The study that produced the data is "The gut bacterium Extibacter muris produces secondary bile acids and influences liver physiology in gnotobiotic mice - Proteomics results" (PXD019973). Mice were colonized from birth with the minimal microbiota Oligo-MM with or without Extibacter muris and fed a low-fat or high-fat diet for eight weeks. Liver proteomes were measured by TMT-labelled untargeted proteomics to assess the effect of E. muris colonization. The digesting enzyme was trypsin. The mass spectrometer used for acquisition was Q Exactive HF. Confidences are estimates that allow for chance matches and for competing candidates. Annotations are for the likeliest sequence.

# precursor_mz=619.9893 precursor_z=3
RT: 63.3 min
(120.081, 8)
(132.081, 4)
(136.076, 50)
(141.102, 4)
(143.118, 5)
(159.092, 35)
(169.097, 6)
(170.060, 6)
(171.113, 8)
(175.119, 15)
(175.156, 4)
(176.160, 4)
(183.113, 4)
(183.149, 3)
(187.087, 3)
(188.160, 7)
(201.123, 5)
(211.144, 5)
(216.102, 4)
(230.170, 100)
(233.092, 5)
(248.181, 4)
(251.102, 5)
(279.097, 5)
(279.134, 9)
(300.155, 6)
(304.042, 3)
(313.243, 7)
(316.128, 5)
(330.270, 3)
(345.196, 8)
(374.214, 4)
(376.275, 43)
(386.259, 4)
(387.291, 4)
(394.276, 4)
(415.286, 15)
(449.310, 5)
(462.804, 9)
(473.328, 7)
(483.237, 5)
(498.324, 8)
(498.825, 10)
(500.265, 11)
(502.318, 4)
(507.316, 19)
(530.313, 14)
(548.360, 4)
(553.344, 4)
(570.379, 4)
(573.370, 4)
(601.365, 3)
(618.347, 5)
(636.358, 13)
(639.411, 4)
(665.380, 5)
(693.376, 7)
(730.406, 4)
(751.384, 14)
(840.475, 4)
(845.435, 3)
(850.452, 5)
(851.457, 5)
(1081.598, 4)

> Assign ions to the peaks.
376.275: y(1), 507.316: y(2), 636.358: y(3), 751.384: y(4), 850.452: y(5), 279.097: b(2), 693.376: b(4), 618.347: y(3)-H2O, 251.102: a(2), 665.380: a(4), 530.313: int. DGK(tmt), 601.365: int. GK(tmt)W, 730.406: int. GK(tmt)WE, 136.076: imm Y, 159.092: imm W, 230.170: cleaved tag, 851.457: y(5) isotope

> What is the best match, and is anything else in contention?
YDGK(tmt)WEVDEMK(tmt)
How sure: firm, 99%

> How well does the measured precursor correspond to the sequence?
From the calculated m/z, 619.9868, an error of +4.1 ppm follows.